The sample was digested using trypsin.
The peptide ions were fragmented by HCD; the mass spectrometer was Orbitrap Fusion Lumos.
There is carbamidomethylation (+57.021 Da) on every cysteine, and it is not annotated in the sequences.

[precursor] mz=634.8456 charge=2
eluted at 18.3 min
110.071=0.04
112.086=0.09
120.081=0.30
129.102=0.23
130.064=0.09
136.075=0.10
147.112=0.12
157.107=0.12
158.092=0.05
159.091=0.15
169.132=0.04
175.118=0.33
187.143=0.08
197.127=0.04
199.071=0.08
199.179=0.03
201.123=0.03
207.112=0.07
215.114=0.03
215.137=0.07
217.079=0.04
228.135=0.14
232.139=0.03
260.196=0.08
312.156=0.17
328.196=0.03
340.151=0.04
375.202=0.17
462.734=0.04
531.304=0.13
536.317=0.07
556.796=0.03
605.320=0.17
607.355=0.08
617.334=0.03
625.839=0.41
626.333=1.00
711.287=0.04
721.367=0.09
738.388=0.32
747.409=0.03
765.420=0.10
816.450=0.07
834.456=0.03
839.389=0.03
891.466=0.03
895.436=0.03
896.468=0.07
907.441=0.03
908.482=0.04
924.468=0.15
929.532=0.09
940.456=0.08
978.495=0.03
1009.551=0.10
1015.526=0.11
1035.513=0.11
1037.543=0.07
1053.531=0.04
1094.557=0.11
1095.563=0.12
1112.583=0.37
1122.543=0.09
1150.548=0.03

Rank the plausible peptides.
RPGQGLEWIGR
Assignment confidence: confident, 99%
Close rivals: none found

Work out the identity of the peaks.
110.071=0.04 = ?
112.086=0.09 = immonium R-NH3
120.081=0.30 = ?
129.102=0.23 = ?
130.064=0.09 = ?
136.075=0.10 = ?
147.112=0.12 = ?
157.107=0.12 = y1-H2O
158.092=0.05 = y1-NH3
159.091=0.15 = immonium W
169.132=0.04 = ?
175.118=0.33 = y1
187.143=0.08 = ?
197.127=0.04 = ?
199.071=0.08 = ?
199.179=0.03 = ?
201.123=0.03 = ?
207.112=0.07 = ?
215.114=0.03 = y2-NH3
215.137=0.07 = ?
217.079=0.04 = ?
228.135=0.14 = ?
232.139=0.03 = y2
260.196=0.08 = ?
312.156=0.17 = ?
328.196=0.03 = y3-NH3
340.151=0.04 = ?
375.202=0.17 = ?
462.734=0.04 = b8^2+
531.304=0.13 = y4
536.317=0.07 = ?
556.796=0.03 = y10^2+
605.320=0.17 = ?
607.355=0.08 = ?
617.334=0.03 = ?
625.839=0.41 = precursor-H2O^2+
626.333=1.00 = precursor-NH3^2+
711.287=0.04 = ?
721.367=0.09 = b7-NH3
738.388=0.32 = b7
747.409=0.03 = ?
765.420=0.10 = ?
816.450=0.07 = ?
834.456=0.03 = ?
839.389=0.03 = ?
891.466=0.03 = ?
895.436=0.03 = ?
896.468=0.07 = a8
907.441=0.03 = b8-NH3
908.482=0.04 = ?
924.468=0.15 = b8
929.532=0.09 = ?
940.456=0.08 = ?
978.495=0.03 = ?
1009.551=0.10 = a9
1015.526=0.11 = y9
1035.513=0.11 = ?
1037.543=0.07 = b9
1053.531=0.04 = ?
1094.557=0.11 = b10
1095.563=0.12 = y10-NH3
1112.583=0.37 = y10
1122.543=0.09 = ?
1150.548=0.03 = ?

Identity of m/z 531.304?
m/z 531.304 = y4; the last 4 residues (WIGR), charge 1+.

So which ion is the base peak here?
mz=626.333; ion=precursor-NH3^2+; description=the whole peptide after loss of ammonia

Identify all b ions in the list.
b7, b8, b9 and b10.

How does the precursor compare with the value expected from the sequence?
Compared with the calculated m/z (634.8466), the error amounts to -1.5 ppm.